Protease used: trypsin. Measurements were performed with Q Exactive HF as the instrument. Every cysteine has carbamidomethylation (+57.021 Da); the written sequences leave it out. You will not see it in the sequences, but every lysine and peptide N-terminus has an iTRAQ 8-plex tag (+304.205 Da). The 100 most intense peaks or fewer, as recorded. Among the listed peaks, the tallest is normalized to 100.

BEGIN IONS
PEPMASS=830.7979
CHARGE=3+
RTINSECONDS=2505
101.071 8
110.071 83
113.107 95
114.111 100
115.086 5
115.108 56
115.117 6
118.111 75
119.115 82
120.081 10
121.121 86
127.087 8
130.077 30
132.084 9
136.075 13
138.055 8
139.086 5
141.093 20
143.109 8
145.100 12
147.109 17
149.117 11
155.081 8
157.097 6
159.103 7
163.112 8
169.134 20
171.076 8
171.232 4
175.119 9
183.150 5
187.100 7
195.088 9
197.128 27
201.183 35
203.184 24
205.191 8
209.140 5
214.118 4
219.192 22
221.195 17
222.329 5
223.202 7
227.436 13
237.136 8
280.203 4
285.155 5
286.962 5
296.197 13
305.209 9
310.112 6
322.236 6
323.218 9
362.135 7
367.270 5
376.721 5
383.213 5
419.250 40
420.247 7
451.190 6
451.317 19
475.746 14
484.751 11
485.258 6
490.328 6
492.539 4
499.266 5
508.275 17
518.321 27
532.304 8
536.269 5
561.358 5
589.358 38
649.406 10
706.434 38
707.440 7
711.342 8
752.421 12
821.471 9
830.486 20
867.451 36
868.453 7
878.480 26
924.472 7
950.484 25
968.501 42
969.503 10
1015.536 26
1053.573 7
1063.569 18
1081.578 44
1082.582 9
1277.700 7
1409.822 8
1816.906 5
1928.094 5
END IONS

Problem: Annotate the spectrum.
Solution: y1 (451.317) | y3 (649.406) | y4 (706.434) | y5 (821.471) | y6 (878.480) | y7 (1015.536) | y7 2+ (508.275) | y11 (1409.822) | b1 (419.250) | b2 (518.321) | b3 (589.358) | b4 (752.421) | b5 (867.451) | b6 (968.501) | b7 (1081.578) | b9 (1277.700) | y7-H2O 2+ (499.266) | b6-H2O (950.484) | b7-H2O (1063.569) | a2 (490.328) | a3 (561.358) | internal GP-CO (127.087) | internal GP (155.081) | internal PV-CO (169.134) | internal HG (195.088) | internal PV (197.128) | internal PVV (296.197) | internal HGN[Deamidated] (310.112) | imm(H) (110.071) | imm(Y) (136.075) | whole tag (305.209) | reporter ion (113.107) | reporter ion (114.111) | reporter ion (115.108) | reporter ion (115.117) | reporter ion (118.111) | reporter ion (119.115) | reporter ion (121.121) | y4 iso1 (707.440) | b5 iso1 (868.453) | b6 iso1 (969.503) | b7 iso1 (1082.582)

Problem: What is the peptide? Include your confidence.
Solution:
* NVAYDTLPVVVHGN[Deamidated]GPTK [confident]

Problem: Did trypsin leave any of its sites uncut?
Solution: None present.

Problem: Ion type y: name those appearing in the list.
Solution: y1, y3, y4, y5, y6, y7 and y11.

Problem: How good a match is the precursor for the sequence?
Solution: Theory gives m/z 830.7986; the error is then -0.8 ppm.